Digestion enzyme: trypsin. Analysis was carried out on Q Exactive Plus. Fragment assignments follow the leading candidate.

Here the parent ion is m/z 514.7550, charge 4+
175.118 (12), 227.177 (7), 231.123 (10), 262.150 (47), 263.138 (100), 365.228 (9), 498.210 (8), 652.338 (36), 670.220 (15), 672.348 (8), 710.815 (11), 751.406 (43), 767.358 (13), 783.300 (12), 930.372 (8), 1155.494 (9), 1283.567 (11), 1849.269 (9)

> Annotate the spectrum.
  263.138 y(2)
  365.228 b(3)
  652.338 b(6)
  751.406 b(7)
  1283.567 b(11)
  710.815 b(12)++
  767.358 b(13)++

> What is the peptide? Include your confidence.
KHVSEAVC[+57.0215]DEQHLFLPF
Confidence in the match: 0.99
Next best: none close

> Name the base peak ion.
m/z 263.138 is identified as y(2), representing the last 2 residues (PF), charge 1+.